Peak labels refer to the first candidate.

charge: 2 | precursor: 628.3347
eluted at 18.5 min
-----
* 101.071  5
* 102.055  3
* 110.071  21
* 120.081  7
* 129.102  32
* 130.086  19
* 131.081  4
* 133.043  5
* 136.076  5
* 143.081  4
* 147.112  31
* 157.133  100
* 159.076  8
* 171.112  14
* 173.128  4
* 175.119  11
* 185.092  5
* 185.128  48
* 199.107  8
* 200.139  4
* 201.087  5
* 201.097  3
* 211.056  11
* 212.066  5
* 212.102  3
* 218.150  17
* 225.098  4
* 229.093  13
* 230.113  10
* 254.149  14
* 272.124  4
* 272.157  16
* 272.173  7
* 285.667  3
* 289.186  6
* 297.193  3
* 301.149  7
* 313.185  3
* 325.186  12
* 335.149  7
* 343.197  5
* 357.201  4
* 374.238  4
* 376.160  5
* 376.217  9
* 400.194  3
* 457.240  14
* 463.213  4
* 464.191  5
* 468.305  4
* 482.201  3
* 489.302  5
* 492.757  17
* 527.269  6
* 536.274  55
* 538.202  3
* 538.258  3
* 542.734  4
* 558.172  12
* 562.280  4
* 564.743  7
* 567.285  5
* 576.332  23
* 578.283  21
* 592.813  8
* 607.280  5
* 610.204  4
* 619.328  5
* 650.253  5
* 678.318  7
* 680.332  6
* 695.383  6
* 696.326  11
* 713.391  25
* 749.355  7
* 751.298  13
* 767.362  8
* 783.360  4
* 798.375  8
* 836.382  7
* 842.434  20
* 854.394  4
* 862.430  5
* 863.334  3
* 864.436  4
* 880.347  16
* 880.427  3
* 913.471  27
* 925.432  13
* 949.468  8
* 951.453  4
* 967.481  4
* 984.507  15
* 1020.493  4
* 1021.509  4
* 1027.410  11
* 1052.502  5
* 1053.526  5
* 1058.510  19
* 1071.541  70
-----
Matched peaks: -
Potential peptides: none found
Observed mass: 1254.655 Da

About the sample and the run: Organism(s): Actinia fragacea. Sample details: material: nematocysts; extract: SDT buffer protein extract, trypsin digest. The protease used was trypsin. The instrument used was Q Exactive HF.